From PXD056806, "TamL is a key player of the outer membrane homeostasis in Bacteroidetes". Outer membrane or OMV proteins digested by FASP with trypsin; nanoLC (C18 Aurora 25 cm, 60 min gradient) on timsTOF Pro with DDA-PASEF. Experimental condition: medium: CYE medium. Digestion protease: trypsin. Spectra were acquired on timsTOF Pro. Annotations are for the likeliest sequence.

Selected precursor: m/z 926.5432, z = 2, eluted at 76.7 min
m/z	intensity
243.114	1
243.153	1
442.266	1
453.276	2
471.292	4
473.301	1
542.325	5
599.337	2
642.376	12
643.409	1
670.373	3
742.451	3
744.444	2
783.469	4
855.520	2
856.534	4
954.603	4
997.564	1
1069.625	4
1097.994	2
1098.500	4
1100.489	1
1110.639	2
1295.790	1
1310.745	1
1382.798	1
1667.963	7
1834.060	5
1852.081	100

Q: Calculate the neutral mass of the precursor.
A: By the relation M = (m/z − 1.00728) × 2, M is 1851.072 Da.

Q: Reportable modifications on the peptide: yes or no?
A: None to report.

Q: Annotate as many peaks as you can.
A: y4+ 471.292, y5+ 542.325, y7+ 742.451, y8+ 855.520, y9+ 954.603, y10+ 1069.625, y12+ 1295.790, y15+ 1667.963, b4+ 442.266, b6+ 670.373, b7+ 783.469, b9+ 997.564, b10+ 1110.639, b12+ 1310.745, prec+ 1852.081

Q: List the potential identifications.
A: ALKEDLIDVLVTAPINK
Confidence in the match: confident, 99%
Other possibilities: none

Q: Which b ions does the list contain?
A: b4, b6, b7, b9, b10 and b12.

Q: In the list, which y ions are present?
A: y4, y5, y7, y8, y9, y10, y12 and y15.

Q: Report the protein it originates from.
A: 4-hydroxythreonine-4-phosphate dehydrogenase (SAMN05444388_111148, A0A1M5TIW6), residues 111 to 127.